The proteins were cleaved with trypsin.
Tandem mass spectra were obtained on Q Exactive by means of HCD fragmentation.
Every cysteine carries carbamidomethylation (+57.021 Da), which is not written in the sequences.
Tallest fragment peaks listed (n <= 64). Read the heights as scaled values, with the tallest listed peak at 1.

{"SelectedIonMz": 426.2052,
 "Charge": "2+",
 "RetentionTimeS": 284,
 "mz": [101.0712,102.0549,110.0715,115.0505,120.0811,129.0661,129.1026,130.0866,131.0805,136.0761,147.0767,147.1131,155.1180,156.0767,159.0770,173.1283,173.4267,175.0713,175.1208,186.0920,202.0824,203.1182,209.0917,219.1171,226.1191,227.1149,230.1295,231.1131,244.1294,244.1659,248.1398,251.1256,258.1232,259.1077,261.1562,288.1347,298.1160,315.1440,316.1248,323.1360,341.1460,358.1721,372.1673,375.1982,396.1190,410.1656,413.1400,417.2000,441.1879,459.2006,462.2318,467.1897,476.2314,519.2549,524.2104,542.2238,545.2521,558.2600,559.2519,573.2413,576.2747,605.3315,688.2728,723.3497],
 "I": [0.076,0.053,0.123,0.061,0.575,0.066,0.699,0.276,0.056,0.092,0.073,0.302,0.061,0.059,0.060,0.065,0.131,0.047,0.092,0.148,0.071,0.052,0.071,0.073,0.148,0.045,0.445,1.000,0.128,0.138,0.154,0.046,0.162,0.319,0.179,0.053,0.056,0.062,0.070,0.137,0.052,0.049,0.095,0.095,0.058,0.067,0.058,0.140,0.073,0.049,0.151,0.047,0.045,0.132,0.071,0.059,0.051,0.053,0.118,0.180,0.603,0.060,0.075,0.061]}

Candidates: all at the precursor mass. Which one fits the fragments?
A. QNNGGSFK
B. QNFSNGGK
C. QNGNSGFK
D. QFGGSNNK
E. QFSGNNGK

D (QFGGSNNK).

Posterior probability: 99%
Peak identities: 147.1131 y1; 261.1562 y2; 375.1982 y3; 462.2318 y4; 519.2549 y5; 576.2747 y6; 723.3497 y7; 129.1026 y1-H2O; 130.0866 y1-NH3; 244.1294 y2-NH3; 358.1721 y3-NH3; 251.1256 y5-H2O^2+; 558.2600 y6-H2O; 559.2519 y6-NH3; 258.1232 b2-H2O; 259.1077 b2-NH3; 315.1440 b3-H2O; 372.1673 b4-H2O; 459.2006 b5-H2O; 573.2413 b6-H2O; 688.2728 b7-NH3; 101.0712 a1; 248.1398 a2; 417.2000 precursor-H2O^2+; 115.0505 int(GG); 202.0824 int(SN); 298.1160 int(SNN-H2O); 316.1248 int(SNN); 120.0811 imm. F